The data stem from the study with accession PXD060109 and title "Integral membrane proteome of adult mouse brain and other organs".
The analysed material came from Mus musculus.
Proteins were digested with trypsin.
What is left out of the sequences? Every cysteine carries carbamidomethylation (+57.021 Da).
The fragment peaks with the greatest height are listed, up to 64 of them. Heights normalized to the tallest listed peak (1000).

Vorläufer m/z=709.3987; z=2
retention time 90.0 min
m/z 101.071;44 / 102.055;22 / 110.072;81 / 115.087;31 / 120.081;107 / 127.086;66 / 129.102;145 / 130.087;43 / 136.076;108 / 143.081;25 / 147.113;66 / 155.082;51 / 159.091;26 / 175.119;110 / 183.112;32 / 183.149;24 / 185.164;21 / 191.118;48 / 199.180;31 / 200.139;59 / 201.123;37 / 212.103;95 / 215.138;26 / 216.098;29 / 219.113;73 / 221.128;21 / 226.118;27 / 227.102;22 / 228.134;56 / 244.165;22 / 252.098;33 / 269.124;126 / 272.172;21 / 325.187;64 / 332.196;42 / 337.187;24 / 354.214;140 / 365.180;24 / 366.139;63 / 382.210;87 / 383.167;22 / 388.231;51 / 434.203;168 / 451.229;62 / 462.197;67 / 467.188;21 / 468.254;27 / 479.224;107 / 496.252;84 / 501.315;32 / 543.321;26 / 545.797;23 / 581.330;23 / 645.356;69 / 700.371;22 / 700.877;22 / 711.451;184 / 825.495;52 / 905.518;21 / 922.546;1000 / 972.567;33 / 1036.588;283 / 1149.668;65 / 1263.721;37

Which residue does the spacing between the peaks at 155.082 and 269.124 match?
Gap: 114.042 | Match: asparagine (N) | Residue mass: 114.043

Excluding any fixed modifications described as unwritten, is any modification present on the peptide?
Nope.

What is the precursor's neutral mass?
Multiplying (m/z − 1.00728) by 2 gives a neutral mass of 1416.783 Da.

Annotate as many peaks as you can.
127.086 (a2), 155.082 (b2), 175.119 (y1), 200.139 (int(NL-CO)), 212.103 (int(PN)), 228.134 (int(NL)), 252.098 (b3-NH3), 269.124 (b3), 325.187 (int(PNL)), 354.214 (a4), 365.180 (b4-NH3), 382.210 (b4), 388.231 (y3), 468.254 (a5), 479.224 (b5-NH3), 496.252 (b5), 501.315 (y4), 711.451 (y6), 825.495 (y7), 905.518 (y8-NH3), 922.546 (y8), 1036.588 (y9), 1149.668 (y10), 1263.721 (y11)

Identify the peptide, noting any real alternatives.
#1 GPNLNPNPLINVR, 99%